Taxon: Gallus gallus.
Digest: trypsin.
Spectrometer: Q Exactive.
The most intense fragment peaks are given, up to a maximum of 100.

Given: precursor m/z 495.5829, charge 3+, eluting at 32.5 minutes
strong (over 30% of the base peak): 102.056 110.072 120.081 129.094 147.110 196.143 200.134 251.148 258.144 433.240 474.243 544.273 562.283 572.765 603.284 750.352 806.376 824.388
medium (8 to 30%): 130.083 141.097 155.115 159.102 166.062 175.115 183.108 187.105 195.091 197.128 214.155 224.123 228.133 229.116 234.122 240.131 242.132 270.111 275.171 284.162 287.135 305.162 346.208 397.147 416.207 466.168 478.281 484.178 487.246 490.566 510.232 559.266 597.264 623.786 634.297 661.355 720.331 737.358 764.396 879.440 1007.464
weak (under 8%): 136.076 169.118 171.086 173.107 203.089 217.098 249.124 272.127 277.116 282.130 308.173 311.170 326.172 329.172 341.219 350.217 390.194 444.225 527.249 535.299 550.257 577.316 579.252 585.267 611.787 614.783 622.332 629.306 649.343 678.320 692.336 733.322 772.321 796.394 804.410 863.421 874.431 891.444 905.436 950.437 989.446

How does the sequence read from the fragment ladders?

The precursor at m/z 495.5829 with charge 3+ has a neutral mass of 1483.727 Da.

Reading the y ions from the C-terminus, with water plus a proton (19.018) as the start:
y1 147.110: +128.092 = K
y2 275.171: +128.061 = Q
y3 346.208: +71.037 = A
y4 433.240: +87.032 = S
y5 562.283: +129.043 = E
y6 661.355: +99.072 = V
y8 863.421: +202.066 = a gap that fits A + M, or D + S (order open)
y9 950.437: +87.016 = S
y10 1007.464: +57.027 = G
From the end of the y ladder to the whole peptide (MH+): 477.27 = an unassigned stretch

From a start of one proton (1.007), the b ions read from the N-terminal end:
b2 228.133: +227.126 = a gap that fits A + R, or L/I + N, or Q + V (order open)
b3 341.219: +113.086 = L/I
b4 478.281: +137.062 = H
b5 535.299: +57.018 = G
b6 622.332: +87.033 = S
b7 737.358: +115.026 = D
b8 824.388: +87.030 = S

Combined: <gap 227.126>LHGSDSVESAQK. These steps give only the mass of each gap. Mass does not tell L from I, so L stands for either.

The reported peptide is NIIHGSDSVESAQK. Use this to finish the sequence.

NI weighs 227.127, for the gap of 227.126.
Whole peptide: calculated 1483.727 Da, measured 1483.727.

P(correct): 99%
Interpreted peaks: {"imm(E)": 102.056, "imm(H)": 110.072, "y1": 147.110, "b2": 228.133, "y2-NH3": 258.144, "y2": 275.171, "SAQ internal": 287.135, "IHG internal": 308.173, "b3": 341.219, "y3": 346.208, "HGSD internal": 397.147, "y4": 433.240, "b4": 478.281, "b5": 535.299, "y5-H2O": 544.273, "y5": 562.283, "y11²⁺": 572.765, "b6": 622.332, "y12²⁺": 629.306, "y6": 661.355, "b7-NH3": 720.331, "b7": 737.358, "a8": 796.394, "b8-H2O": 806.376, "b8": 824.388, "y8": 863.421, "b9-H2O": 905.436, "y9": 950.437, "y10-H2O": 989.446, "y10": 1007.464}